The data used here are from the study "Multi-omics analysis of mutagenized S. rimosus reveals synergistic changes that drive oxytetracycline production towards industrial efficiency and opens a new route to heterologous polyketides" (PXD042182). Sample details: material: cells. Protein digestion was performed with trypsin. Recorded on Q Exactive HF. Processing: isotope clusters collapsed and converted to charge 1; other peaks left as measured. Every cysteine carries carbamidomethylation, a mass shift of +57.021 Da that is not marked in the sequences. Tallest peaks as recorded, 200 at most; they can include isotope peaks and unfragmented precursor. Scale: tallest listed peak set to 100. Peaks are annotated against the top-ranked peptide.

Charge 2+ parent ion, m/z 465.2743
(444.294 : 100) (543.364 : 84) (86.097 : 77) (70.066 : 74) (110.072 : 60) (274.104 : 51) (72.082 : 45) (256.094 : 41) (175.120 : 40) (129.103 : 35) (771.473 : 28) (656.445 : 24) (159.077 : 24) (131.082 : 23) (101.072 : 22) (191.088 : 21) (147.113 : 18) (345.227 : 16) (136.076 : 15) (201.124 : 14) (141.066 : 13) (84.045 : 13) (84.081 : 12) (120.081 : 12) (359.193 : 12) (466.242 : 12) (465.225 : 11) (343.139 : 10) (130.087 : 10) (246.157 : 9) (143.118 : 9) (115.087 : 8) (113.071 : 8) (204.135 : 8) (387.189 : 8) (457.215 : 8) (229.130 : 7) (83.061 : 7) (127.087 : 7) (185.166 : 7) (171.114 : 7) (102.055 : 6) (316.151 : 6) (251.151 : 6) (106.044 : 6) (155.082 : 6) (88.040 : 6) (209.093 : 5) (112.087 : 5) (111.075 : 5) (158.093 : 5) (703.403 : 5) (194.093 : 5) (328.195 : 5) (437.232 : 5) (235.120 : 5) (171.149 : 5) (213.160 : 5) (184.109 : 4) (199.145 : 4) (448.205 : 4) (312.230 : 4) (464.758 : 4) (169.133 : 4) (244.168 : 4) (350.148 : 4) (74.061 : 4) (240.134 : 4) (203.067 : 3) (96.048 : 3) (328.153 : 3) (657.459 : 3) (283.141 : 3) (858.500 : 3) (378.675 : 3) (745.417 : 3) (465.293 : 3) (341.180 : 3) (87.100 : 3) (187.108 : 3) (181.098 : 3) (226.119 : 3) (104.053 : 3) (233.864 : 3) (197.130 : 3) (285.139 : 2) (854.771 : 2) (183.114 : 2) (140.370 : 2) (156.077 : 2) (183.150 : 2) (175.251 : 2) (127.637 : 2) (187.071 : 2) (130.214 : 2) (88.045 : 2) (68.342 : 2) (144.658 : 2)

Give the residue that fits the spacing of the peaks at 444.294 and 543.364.
Spacing 99.070 -> valine (V), residue mass 99.068.

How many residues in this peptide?
9 amino acid residues.

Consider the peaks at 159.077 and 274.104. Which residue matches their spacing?
The gap is 115.027, which matches aspartate (D), residue mass 115.027.

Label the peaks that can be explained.
175.120 y1+ +R | 246.157 y2+ +A | 345.227 y3+ +V | 444.294 y4+ +V | 543.364 y5+ +V | 656.445 y6+ +L | 771.473 y7+ +D | 858.500 y8+ +S | 159.077 b2+ +AS | 274.104 b3+ +D | 387.189 b4+ +L | 158.093 y1-NH3+ | 229.130 y2-NH3+ | 328.195 y3-NH3+ | 141.066 b2-H2O+ | 256.094 b3-H2O+ | 131.082 a2+ | 359.193 a4+ | 143.118 internal VA-CO | 171.114 internal VA | 171.149 internal VV-CO | 185.166 internal LV-CO | 199.145 internal VV | 203.067 internal SD | 213.160 internal LV | 312.230 internal LVV | 316.151 internal SDL | 72.082 Imm-V | 86.097 Imm-L/I | 88.040 Imm-D | 112.087 Imm-R-NH3 | 87.100 Imm-L/I M+1

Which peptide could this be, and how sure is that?
ASDLVVVAR, very high

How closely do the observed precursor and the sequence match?
That is an error of -0.1 ppm, since the calculated m/z is 465.2744.